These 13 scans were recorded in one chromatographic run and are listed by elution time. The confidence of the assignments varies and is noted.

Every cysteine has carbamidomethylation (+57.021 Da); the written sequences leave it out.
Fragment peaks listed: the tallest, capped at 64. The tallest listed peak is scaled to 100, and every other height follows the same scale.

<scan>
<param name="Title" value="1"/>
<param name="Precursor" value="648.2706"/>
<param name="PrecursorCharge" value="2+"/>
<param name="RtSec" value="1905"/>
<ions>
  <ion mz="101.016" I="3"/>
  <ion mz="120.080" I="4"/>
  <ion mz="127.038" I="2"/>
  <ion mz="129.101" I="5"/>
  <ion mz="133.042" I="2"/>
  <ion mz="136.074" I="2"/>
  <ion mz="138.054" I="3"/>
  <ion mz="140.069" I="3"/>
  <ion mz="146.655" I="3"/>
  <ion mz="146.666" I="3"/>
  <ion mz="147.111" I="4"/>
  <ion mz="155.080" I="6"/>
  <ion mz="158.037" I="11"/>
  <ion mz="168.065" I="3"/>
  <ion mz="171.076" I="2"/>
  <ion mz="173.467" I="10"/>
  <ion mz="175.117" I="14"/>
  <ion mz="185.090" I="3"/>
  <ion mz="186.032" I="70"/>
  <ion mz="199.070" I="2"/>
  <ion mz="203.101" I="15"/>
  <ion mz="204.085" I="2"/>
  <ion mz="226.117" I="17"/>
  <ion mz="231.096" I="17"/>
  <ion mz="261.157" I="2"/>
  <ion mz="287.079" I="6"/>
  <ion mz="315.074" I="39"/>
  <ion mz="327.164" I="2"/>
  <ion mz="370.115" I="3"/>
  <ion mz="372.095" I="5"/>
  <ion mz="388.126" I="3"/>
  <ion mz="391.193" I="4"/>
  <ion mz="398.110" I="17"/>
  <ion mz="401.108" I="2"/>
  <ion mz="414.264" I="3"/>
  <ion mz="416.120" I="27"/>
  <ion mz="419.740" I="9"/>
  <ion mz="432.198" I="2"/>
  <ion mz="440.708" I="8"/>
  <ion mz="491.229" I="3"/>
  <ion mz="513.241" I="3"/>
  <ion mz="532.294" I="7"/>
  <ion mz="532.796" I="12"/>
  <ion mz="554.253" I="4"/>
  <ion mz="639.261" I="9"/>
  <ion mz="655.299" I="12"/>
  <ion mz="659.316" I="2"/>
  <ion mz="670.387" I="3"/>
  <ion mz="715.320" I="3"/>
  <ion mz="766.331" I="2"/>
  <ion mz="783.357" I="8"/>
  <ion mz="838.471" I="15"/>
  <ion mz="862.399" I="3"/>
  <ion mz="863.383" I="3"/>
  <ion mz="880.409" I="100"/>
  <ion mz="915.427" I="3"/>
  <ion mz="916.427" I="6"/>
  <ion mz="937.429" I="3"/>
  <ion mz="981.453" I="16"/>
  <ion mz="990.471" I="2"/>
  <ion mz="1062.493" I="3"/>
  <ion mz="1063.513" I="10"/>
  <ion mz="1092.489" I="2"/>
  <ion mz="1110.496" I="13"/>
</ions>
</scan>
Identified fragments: -
Matches: no peptide assigned

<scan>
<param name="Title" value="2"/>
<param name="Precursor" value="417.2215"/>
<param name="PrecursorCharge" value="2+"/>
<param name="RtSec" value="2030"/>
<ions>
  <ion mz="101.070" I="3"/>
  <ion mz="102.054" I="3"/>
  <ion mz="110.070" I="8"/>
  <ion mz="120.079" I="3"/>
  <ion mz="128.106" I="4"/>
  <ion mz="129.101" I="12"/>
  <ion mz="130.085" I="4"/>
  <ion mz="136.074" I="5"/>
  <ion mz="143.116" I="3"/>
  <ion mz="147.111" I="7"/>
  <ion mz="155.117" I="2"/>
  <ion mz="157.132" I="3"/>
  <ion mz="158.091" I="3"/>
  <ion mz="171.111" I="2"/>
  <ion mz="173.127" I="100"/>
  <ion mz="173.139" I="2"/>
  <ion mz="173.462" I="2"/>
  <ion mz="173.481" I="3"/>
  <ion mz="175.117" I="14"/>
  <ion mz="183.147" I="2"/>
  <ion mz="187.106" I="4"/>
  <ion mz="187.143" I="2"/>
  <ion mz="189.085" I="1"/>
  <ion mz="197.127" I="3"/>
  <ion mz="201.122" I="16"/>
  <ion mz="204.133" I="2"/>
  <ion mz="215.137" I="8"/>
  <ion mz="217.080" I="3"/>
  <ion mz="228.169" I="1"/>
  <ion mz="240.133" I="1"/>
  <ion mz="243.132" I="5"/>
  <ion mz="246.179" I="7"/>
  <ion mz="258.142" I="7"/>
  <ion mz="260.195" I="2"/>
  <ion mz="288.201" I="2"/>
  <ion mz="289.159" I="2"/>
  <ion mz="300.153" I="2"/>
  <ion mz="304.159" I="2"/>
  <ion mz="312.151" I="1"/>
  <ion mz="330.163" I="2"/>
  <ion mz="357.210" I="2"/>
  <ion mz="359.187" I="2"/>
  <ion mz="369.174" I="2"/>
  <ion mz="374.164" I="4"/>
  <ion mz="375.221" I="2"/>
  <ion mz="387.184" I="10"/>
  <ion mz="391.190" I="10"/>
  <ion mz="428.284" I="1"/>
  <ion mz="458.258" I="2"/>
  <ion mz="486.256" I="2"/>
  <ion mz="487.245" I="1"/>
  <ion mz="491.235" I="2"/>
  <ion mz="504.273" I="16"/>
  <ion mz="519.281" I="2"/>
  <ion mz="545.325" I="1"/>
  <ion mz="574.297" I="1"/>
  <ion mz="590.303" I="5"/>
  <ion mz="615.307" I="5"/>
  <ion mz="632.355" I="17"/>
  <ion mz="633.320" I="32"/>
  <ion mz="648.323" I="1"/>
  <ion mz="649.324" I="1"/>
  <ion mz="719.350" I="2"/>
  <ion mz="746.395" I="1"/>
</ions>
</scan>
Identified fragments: y1 (175.117), y2 (304.159), y3 (391.190), y4 (504.273), y5 (633.320), y6 (746.395), b2 (201.122), b3 (330.163), y1-17 (158.091), y3-17 (374.164), y4-17 (487.245), y5-18 (615.307), b3-18 (312.151), a2 (173.127), internal-SE-28 (189.085), internal-LE-28 (215.137), internal-SE (217.080), internal-LE (243.132), imm(E) (102.054)
Matches:
  SLEISER (almost certain)
Mods: none
Another precursor seems to contribute: TVSGLEVK (2+, m/z 416.74): y1 (147.111), y2 (246.179), y3 (375.221), b5 (458.258), y5 (545.325), y6 (632.355)

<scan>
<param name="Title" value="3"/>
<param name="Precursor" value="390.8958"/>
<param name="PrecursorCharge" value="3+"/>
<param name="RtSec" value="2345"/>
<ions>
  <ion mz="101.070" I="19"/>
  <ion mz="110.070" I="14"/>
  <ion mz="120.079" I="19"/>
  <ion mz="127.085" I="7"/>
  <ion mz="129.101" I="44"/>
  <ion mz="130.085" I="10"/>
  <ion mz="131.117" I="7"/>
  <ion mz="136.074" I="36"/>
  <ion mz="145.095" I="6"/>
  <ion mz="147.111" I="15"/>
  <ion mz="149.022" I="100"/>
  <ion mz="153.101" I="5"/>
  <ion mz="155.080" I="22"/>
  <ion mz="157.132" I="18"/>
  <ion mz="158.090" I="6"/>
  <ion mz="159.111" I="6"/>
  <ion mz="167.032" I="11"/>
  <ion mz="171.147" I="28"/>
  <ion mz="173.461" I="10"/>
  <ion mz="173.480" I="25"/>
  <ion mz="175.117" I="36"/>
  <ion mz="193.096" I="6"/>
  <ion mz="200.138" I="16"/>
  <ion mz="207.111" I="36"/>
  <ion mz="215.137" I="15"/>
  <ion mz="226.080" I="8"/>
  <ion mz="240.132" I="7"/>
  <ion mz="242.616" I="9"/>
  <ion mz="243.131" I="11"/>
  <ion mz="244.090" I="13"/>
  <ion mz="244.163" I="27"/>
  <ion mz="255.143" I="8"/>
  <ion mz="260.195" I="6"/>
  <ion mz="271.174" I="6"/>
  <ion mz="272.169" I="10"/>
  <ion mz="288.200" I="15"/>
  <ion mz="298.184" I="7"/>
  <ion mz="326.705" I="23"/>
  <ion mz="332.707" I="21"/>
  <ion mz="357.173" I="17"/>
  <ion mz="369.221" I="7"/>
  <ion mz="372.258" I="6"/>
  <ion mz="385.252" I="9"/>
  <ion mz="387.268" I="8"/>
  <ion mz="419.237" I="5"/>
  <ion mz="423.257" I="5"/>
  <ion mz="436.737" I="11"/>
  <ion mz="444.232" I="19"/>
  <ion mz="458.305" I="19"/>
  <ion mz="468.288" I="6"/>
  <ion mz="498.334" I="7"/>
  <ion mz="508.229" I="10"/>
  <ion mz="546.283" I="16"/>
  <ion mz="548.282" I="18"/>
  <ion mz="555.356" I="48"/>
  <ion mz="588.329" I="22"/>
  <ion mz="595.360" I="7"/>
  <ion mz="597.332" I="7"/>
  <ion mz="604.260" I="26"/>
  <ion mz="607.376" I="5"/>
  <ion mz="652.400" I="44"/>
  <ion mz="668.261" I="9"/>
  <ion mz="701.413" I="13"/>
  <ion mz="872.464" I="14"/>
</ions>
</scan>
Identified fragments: y1 (147.111), y2 (244.163), y3 (372.258), y5 (588.329), y6 (701.413), y7^3+ (272.169), b2 (243.131), b3 (357.173), y1-18 (129.101), y1-17 (130.085), a2 (215.137)
Matches:
  IENILSEKPK (highly likely)
Mods: none

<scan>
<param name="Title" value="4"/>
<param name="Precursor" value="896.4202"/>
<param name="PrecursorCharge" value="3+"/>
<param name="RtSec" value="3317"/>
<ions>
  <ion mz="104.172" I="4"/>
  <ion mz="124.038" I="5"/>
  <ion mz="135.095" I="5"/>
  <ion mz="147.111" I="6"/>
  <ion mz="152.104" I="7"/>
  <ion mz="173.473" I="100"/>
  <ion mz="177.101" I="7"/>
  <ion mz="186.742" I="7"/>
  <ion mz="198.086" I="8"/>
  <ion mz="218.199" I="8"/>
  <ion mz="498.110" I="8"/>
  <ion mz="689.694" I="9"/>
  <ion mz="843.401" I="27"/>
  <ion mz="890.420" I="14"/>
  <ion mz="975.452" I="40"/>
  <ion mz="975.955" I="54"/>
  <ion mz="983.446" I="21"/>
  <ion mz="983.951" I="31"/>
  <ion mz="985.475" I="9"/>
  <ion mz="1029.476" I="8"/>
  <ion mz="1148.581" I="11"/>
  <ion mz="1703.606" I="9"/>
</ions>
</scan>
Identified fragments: -
Matches: unknown

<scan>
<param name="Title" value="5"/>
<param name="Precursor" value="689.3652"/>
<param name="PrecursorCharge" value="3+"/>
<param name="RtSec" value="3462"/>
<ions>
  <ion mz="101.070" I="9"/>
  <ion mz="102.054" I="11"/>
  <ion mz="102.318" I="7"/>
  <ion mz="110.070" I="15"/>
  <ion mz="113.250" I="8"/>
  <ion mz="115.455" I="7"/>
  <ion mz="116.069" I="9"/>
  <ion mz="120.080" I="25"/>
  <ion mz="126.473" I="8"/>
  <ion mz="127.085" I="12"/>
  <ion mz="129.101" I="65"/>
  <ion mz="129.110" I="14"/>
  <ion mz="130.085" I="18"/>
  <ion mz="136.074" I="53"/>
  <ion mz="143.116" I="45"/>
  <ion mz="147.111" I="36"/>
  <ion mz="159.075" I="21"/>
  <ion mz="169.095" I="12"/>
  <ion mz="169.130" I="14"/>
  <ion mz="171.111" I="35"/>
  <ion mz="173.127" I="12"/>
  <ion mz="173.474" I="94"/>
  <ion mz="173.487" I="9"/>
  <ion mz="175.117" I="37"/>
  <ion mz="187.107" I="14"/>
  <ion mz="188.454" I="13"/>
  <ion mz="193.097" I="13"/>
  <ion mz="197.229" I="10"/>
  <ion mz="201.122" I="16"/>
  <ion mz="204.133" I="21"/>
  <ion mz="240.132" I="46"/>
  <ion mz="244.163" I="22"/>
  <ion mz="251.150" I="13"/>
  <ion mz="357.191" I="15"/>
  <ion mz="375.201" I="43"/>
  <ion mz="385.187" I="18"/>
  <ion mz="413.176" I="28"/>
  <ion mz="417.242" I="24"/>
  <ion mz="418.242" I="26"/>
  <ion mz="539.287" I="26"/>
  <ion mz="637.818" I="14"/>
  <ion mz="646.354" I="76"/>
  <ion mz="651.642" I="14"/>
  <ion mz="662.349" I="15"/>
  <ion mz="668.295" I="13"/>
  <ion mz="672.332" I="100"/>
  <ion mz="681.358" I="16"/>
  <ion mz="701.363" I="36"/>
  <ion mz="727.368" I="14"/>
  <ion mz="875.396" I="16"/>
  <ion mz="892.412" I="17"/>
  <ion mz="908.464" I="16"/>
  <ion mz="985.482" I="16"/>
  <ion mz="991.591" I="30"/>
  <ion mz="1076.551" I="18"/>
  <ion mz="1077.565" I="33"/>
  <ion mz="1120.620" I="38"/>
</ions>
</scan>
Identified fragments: -
Matches: none found

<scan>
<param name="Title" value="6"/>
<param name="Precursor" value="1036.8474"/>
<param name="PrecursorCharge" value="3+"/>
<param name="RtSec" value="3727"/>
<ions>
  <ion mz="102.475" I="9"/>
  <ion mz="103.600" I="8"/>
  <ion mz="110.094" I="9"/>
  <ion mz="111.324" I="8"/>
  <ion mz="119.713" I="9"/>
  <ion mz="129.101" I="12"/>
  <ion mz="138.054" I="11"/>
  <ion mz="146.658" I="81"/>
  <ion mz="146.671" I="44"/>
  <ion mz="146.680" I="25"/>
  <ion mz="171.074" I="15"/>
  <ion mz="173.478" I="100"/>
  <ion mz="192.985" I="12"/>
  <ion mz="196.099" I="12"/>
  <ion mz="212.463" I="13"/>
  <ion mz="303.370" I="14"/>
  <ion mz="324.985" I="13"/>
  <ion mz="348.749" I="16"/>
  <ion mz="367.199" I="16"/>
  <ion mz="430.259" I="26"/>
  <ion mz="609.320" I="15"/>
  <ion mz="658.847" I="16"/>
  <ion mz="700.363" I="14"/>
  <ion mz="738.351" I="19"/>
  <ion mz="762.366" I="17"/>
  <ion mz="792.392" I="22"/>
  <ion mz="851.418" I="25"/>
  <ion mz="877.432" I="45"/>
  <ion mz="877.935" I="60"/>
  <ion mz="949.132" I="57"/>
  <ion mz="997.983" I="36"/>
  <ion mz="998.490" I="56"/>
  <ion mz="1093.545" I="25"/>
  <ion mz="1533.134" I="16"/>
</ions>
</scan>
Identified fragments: -
Matches: unidentified

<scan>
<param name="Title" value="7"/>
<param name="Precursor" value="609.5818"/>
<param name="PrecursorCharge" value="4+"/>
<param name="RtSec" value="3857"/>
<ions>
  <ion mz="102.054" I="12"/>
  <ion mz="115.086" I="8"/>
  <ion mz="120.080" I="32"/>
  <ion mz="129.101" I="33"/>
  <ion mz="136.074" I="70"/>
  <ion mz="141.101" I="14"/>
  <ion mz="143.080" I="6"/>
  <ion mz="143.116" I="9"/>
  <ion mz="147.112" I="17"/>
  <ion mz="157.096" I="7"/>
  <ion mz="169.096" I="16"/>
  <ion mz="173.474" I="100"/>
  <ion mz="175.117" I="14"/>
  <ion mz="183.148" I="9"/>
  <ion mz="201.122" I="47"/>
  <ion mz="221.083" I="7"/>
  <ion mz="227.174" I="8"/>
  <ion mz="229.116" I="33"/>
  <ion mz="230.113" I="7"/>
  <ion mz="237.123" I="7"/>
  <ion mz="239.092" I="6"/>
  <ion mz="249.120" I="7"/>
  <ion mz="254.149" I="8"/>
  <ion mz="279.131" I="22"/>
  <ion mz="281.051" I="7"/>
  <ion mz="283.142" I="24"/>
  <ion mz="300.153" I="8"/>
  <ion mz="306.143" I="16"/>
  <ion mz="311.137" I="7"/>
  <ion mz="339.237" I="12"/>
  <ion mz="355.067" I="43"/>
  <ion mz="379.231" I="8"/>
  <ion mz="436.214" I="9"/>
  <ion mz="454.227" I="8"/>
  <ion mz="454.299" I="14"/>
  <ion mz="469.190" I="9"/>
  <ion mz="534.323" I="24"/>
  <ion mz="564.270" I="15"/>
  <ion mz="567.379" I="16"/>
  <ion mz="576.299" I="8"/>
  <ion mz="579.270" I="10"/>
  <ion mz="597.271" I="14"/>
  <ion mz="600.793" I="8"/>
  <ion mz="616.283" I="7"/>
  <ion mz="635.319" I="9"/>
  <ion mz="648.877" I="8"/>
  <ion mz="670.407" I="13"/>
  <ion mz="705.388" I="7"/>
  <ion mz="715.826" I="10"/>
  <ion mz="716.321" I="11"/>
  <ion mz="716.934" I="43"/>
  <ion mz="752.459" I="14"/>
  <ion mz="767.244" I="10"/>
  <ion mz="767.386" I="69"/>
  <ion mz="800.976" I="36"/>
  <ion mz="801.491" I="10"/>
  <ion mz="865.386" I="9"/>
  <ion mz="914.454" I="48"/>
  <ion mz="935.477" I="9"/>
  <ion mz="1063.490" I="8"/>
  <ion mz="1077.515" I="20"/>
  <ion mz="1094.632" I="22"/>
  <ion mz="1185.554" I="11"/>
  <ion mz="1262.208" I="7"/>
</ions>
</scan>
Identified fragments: -
Matches: no peptide assigned

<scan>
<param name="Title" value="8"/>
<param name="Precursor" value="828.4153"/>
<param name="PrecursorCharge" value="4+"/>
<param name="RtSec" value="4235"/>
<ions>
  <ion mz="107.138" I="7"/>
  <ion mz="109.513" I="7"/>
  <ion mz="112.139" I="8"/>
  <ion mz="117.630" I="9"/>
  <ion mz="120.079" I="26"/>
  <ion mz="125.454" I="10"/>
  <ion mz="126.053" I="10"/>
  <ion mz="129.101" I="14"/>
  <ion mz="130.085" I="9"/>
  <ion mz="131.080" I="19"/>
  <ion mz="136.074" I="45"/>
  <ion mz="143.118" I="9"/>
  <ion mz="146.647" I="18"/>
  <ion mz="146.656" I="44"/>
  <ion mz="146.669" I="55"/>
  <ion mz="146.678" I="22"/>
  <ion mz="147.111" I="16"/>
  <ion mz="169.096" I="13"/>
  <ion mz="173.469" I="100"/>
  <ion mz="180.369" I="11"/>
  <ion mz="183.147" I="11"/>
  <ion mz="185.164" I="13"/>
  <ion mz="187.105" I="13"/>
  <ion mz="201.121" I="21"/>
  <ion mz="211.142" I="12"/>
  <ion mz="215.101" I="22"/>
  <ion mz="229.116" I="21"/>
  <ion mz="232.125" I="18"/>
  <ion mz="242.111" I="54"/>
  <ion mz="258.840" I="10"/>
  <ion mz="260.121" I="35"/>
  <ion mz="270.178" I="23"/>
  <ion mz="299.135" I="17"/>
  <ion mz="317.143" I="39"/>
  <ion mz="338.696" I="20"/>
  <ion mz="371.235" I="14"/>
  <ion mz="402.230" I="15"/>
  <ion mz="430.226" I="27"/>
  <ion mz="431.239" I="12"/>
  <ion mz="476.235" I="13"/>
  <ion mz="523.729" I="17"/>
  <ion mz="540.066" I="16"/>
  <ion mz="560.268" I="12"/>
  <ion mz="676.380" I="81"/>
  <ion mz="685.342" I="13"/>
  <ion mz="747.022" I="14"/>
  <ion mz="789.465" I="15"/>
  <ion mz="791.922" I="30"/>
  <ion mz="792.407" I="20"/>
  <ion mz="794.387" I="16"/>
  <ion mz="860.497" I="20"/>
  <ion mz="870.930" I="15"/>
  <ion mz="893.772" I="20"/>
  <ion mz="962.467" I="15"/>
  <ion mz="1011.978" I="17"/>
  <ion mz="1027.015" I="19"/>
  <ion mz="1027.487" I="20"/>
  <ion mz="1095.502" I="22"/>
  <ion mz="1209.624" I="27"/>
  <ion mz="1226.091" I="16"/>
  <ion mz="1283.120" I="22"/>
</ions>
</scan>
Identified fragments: -
Matches: unidentified

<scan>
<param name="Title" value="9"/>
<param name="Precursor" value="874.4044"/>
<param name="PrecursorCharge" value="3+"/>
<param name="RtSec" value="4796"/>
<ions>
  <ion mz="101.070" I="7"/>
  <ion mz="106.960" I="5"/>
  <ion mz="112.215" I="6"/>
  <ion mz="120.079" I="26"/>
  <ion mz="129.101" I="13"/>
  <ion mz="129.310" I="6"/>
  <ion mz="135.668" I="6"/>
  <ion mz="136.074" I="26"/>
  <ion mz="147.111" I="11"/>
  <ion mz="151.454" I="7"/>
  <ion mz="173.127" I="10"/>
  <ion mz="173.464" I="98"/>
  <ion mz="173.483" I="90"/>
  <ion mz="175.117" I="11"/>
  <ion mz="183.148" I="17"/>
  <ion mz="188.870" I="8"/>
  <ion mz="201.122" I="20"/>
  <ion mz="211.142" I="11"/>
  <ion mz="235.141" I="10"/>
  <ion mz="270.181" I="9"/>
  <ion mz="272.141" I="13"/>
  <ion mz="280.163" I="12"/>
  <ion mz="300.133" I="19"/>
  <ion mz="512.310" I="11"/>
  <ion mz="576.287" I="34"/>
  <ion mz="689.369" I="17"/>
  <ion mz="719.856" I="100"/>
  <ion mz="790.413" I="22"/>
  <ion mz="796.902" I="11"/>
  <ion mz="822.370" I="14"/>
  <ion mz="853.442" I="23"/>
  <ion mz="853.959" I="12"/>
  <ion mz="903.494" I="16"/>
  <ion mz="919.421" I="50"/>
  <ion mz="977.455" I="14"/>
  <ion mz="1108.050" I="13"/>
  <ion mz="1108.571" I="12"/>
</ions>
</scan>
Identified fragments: -
Matches: not identified

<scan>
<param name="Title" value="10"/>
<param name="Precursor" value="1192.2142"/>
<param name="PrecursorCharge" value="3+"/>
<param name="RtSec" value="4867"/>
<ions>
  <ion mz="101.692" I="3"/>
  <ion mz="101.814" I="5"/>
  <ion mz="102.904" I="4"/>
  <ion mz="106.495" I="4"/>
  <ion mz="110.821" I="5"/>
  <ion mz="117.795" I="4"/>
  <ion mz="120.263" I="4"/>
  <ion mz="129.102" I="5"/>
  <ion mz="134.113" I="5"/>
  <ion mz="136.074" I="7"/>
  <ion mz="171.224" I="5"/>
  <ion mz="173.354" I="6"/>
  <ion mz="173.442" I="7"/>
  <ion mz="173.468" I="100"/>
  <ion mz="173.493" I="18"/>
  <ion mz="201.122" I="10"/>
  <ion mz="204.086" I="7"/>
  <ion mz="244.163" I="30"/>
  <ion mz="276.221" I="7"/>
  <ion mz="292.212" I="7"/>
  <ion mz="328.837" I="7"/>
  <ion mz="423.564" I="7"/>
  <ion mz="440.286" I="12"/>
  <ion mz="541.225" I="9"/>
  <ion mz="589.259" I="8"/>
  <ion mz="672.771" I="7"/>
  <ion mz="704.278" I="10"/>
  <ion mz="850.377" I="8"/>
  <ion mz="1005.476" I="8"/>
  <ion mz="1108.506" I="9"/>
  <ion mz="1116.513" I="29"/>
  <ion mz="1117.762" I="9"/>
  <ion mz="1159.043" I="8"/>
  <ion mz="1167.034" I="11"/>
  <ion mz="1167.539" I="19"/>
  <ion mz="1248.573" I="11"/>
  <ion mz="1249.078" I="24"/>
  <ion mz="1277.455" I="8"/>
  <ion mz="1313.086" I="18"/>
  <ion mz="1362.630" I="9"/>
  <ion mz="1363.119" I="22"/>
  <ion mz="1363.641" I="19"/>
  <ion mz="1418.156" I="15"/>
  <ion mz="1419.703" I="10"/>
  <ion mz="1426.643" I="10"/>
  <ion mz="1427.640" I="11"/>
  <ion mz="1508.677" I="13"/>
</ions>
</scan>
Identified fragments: -
Matches: unassigned

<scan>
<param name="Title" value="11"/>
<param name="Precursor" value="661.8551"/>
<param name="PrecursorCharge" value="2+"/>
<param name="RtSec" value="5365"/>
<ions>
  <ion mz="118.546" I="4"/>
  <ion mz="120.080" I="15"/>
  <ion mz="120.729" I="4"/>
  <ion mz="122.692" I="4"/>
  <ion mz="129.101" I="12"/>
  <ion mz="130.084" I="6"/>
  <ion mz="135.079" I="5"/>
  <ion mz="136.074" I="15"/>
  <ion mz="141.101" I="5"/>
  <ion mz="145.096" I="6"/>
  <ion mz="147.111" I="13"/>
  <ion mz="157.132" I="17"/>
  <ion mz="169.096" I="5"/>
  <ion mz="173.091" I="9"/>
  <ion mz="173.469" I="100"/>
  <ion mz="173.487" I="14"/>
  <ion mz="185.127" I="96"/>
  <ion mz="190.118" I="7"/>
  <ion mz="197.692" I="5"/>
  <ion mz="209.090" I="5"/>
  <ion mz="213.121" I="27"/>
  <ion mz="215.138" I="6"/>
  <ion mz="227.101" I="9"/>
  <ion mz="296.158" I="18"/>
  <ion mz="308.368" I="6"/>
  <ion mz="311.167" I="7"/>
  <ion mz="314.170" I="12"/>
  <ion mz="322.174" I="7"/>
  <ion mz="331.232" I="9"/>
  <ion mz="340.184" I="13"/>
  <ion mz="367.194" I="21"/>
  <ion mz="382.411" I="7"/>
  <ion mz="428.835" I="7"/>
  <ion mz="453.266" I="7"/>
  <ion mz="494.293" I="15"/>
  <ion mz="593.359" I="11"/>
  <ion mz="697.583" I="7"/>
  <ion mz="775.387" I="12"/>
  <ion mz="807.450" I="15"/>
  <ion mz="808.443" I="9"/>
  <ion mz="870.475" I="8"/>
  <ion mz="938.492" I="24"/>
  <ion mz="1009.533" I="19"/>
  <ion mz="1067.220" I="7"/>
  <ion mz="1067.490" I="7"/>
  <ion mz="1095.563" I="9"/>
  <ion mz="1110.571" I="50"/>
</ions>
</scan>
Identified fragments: -
Matches: unknown

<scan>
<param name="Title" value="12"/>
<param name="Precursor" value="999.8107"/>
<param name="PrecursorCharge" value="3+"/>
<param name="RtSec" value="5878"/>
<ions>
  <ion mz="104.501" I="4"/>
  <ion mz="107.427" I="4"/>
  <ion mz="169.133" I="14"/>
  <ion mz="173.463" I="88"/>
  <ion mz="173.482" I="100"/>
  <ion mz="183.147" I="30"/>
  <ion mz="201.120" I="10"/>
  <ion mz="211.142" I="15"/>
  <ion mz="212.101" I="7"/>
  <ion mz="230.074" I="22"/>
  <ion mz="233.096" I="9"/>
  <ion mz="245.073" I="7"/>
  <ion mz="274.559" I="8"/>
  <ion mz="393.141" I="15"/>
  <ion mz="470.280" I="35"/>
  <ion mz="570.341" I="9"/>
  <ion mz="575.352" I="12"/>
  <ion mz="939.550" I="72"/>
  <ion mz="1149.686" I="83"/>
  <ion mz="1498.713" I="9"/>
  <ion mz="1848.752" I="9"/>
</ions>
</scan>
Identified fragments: y9 (939.550), y9^2+ (470.280), y11 (1149.686), y11^2+ (575.352), b2 (233.096)
Matches:
  TMLEDLGMDDEGDDDPVPLPNVNAAILK (about even)

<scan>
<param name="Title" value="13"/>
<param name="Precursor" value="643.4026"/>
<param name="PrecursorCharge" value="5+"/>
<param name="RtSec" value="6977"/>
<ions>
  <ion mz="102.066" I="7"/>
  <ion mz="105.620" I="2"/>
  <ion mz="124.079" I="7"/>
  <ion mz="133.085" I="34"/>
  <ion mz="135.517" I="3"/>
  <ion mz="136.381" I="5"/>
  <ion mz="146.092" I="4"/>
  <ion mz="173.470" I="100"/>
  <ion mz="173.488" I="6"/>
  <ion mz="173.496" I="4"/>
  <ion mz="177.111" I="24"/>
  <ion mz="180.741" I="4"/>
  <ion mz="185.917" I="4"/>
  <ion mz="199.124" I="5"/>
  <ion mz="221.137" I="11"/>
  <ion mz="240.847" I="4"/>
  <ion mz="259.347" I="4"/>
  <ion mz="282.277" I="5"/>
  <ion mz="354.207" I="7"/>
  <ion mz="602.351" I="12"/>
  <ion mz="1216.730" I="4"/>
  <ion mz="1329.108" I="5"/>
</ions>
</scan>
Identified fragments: -
Matches: no reliable match

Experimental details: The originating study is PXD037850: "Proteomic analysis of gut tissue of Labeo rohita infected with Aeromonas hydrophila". Sample from Labeo rohita. Proteomic comparison of intestine tissue of Labeo rohita (rohu) infected with Aeromonas hydrophila versus PBS-injected controls, sampled 48 hours after challenge. Label-free discovery proteomics on four pooled samples per group, with targeted SRM validation. Sample details: material: intestine tissue; treatment: vehicle (PBS injection); time: 48 hours post infection. Digestion of the proteins employed trypsin. Precursors were fragmented using HCD; instrument: Orbitrap Fusion.